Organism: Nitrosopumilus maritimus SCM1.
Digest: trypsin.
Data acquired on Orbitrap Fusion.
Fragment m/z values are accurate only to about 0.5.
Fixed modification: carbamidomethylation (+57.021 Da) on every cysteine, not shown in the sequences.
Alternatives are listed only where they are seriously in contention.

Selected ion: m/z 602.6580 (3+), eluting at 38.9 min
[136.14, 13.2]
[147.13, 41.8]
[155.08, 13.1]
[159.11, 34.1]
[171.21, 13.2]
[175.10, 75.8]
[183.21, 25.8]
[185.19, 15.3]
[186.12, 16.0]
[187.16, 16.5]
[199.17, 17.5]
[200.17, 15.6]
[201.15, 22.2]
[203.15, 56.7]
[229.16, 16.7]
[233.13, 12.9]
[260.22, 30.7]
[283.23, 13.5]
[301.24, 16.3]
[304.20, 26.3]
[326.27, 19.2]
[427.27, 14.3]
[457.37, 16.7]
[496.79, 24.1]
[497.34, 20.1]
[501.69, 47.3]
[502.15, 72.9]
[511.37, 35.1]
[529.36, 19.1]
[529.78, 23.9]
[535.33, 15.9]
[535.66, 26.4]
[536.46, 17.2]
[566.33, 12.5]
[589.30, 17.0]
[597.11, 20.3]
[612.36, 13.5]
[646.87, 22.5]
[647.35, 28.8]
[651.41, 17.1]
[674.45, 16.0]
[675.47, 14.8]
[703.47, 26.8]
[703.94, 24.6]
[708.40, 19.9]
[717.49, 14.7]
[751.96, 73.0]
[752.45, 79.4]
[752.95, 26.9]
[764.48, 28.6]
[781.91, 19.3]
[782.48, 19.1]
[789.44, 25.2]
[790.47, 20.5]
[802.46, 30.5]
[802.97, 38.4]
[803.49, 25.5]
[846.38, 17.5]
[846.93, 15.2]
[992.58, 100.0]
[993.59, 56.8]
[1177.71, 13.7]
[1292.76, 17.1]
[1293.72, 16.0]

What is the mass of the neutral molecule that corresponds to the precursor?
1804.952 Da, obtained as 3 × (m/z − 1.00728).

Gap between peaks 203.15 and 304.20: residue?
The step is 101.05; threonine (T) has residue mass 101.05 and matches it.

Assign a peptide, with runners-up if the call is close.
AMTPIDGKPMIDYIIK [99%]

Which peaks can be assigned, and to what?
immonium Y 136.14, y1 147.13, a2 175.10, b2-H2O 185.19, y3++ 187.16, b2 203.15, y2 260.22, b3 304.20, y5++ 326.27, y8++ 496.79, y13+++ 501.69, y14+++ 535.66, y10++ 589.30, y11++ 646.87, y5 651.41, y12++ 703.47, b13-H2O++ 708.40, b13++ 717.49, y13++ 751.96, y6 764.48, y14++ 802.46, y8 992.58, y8 isotope 993.59, y10 1177.71, y11 1292.76, y11 isotope 1293.72

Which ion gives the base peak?
m/z 992.58, ion y8, the last 8 residues (PMIDYIIK), charge 1+.

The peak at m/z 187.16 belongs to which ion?
The peak at m/z 187.16 comes from y3++, that is, the last 3 residues (IIK), charge 2+.

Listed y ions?
y1, y2, y3, y5, y6, y8, y10, y11, y12, y13 and y14.